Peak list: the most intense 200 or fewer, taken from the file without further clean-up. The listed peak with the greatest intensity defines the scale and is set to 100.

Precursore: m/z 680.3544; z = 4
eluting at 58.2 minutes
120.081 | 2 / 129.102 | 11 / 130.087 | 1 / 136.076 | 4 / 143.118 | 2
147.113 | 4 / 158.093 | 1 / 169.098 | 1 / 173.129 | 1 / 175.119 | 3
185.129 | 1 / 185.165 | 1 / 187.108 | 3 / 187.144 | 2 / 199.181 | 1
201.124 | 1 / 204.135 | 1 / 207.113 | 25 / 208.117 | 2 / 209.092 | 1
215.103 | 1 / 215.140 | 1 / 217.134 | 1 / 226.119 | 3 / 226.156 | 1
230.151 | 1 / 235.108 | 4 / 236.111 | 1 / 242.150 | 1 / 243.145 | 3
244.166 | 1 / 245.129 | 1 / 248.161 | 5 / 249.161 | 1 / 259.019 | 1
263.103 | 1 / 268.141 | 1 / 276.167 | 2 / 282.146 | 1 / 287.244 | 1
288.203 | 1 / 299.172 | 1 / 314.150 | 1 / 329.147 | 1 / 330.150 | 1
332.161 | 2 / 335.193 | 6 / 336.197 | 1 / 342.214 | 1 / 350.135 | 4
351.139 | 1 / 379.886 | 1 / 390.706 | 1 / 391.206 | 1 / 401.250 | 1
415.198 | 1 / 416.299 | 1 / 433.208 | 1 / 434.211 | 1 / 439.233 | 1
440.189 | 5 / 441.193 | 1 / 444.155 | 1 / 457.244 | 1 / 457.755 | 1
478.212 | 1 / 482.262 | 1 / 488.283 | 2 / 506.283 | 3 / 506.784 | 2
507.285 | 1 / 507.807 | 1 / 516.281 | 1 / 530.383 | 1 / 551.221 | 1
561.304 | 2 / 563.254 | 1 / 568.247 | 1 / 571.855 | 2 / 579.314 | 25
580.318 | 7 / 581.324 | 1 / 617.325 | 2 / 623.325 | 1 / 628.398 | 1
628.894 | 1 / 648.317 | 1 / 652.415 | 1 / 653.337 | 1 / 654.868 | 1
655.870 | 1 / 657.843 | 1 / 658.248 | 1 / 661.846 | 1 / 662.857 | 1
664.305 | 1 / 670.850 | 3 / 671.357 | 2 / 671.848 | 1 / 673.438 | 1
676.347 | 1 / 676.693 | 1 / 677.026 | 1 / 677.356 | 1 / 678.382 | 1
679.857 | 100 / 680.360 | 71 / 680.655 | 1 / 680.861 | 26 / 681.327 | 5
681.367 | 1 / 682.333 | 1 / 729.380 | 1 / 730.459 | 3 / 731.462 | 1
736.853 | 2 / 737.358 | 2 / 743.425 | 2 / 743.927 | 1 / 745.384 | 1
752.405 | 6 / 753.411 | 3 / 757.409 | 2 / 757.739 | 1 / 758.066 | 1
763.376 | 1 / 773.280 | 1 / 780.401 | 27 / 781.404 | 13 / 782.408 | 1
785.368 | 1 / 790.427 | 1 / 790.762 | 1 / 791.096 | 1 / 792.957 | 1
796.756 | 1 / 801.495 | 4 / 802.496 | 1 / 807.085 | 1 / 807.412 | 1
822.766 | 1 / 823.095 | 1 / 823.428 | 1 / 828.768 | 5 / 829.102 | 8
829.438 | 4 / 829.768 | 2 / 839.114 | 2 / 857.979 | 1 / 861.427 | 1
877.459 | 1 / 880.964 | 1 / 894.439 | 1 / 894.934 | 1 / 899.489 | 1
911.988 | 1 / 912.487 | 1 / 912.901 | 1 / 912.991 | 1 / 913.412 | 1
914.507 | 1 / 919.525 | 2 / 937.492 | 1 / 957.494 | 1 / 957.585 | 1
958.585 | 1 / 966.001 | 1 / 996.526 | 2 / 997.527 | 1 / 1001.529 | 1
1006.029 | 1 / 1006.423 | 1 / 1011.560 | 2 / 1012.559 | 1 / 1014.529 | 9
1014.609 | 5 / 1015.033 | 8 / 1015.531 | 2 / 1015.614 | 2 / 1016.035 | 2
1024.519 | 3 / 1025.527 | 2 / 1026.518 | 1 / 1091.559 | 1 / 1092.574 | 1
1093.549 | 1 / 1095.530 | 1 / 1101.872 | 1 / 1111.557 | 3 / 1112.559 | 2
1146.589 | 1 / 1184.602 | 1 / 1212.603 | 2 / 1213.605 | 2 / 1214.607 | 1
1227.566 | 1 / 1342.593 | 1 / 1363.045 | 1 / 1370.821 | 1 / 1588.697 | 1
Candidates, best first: {"SFDVNKPGC[+57.0215]EVDDLKGGVAGGSILKGV": "90%"}
Precursor error: +7.0 ppm
Intensity explained: 33%
Order not shown by the fragments: S1-F2, C9-E10, G17-V18, G21-S22, L24-V27
Annotation: precursor^4 (680.360) | a2 (207.113) | y21^2 (1014.529) | y21^2 iso1 (1015.033) | y25^3 iso1 (829.102) | y25^3 (828.768) | y12 (1014.609) | y25^3 iso2 (829.438) | b2 (235.108) | b3 (350.135) | y9 (801.495) | y8 (730.459) | immonium F (120.081) | y25^3 iso3 (829.768) | y21^2 iso2 (1015.531) | a2 iso1 (208.117) | y12 iso1 (1015.614) | y21^2 iso3 (1016.035) | y23^3 (757.409) | y16^2 (743.425) | y13^2 (571.855) | y12^2 (507.807) | y14^2 (628.398) | y11 (957.585) | y17^2 (792.957) | y9^2 (401.250) | int VNK (342.214) | y4 (416.299) | int DVN (329.147) | y19^2 (937.492) | y24^3 iso2 (791.096) | y7 (673.438) | y21^3 iso2 (677.356) | y24^3 (790.427) | y21^3 (676.693) | y9 iso1 (802.496) | y16^2 iso1 (743.927) | y21-NH3^2 (1006.029) | y8 iso1 (731.462) | y20^2 (966.001) | y11 iso1 (958.585) | b5 (563.254) | b2 iso1 (236.111) | y14^2 iso1 (628.894) | int DVNK (457.244) | b22^2 (1095.530) | y23^3 iso1 (757.739) | b3 iso1 (351.139) | y20-NH3^2 (957.494) | y23^3 iso2 (758.066) | y21^3 iso1 (677.026) | y24^3 iso1 (790.762) | y15 (1370.821)

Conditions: Sample organism: Homo sapiens. Experimental condition: clinical group: histologically normal; time: fetal; material: liver; extract: basic reversed-phase peptide fractionation; method: basic reversed-phase fractionation, LTQ Orbitrap Elite; fraction: 12. Fragmentation | HCD.